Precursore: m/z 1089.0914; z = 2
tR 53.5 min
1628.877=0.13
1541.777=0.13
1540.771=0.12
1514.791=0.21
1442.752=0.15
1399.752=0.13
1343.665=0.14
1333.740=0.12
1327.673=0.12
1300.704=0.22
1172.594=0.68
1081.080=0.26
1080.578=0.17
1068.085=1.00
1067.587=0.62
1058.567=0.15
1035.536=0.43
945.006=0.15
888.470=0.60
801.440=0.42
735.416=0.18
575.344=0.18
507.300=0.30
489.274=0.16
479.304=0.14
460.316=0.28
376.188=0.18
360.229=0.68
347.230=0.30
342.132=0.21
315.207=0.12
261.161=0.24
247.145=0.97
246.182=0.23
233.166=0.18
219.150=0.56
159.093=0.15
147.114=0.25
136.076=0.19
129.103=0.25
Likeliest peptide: FVIFLDVK(carb)HFSPEDLTVK (0.80)
Peak identities:
1628.877=0.13 <?>
1541.777=0.13 <y13-NH3 isotope>
1540.771=0.12 <y13-NH3>
1514.791=0.21 <?>
1442.752=0.15 <y12>
1399.752=0.13 <?>
1343.665=0.14 <?>
1333.740=0.12 <?>
1327.673=0.12 <?>
1300.704=0.22 <?>
1172.594=0.68 <y10>
1081.080=0.26 <precursor-NH3++ isotope>
1080.578=0.17 <precursor-NH3++>
1068.085=1.00 <?>
1067.587=0.62 <?>
1058.567=0.15 <?>
1035.536=0.43 <y9>
945.006=0.15 <?>
888.470=0.60 <y8>
801.440=0.42 <y7>
735.416=0.18 <b6>
575.344=0.18 <y5>
507.300=0.30 <b4>
489.274=0.16 <int. IFLD>
479.304=0.14 <a4>
460.316=0.28 <y4>
376.188=0.18 <int. FLD>
360.229=0.68 <b3>
347.230=0.30 <y3>
342.132=0.21 <int. PED>
315.207=0.12 <?>
261.161=0.24 <int. IF>
247.145=0.97 <b2>
246.182=0.23 <y2>
233.166=0.18 <int. IF-CO>
219.150=0.56 <a2>
159.093=0.15 <?>
147.114=0.25 <y1>
136.076=0.19 <?>
129.103=0.25 <y1-H2O>

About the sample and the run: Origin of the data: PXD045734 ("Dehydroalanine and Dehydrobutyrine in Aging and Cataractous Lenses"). In terms of species, the sample is from Homo sapiens. Proteolysis: trypsin. Instrument = Q Exactive; fragmentation = HCD.